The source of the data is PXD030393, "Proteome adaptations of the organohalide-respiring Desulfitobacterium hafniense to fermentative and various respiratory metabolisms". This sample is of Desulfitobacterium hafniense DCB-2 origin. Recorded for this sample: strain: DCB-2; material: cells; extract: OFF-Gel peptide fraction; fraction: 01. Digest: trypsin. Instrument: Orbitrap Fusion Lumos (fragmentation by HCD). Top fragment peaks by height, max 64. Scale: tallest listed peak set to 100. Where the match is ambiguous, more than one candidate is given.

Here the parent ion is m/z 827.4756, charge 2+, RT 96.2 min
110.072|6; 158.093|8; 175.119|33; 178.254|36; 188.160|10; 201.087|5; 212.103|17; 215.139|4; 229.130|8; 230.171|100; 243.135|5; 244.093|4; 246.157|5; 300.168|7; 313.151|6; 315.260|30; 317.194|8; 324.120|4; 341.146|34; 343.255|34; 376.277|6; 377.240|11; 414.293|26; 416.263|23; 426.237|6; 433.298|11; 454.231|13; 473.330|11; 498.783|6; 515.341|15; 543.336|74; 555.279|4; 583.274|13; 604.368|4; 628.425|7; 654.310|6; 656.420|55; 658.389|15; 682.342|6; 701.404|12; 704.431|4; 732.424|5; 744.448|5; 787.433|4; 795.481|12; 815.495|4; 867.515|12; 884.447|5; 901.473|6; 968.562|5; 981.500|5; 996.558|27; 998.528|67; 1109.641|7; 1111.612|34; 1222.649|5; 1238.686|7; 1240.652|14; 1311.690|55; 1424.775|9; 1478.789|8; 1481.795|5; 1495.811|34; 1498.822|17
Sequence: [TMT6plex]-IAELPNEIEVAAR (near certain)
Molecular formula: C70[13C]4H125N18[15N]O23
Precursor mass error: +4.0 ppm
Explained intensity: 77%
Backbone bonds with an ion: 12 of 12
Fragment matches:
158.093,y1-NH3
175.119,y1
201.087,int. AE
212.103,int. PN
215.139,int. EL-CO
229.130,y2-NH3
230.171,cleaved tag
243.135,int. EL
244.093,int. NE
246.157,y2
300.168,y3-NH3
315.260,a1
317.194,y3
341.146,int. PNE
343.255,b1
414.293,b2
416.263,y4
454.231,int. ELPN
515.341,a3
543.336,b3
583.274,int. PNEIE
628.425,a4
656.420,b4
658.389,y6
682.342,int. PNEIEV
787.433,y7
867.515,b6
884.447,y8-NH3
901.473,y8
968.562,a7
981.500,y9-NH3
996.558,b7
998.528,y9
1109.641,b8
1111.612,y10
1222.649,y11-H2O
1238.686,b9
1240.652,y11
1311.690,y12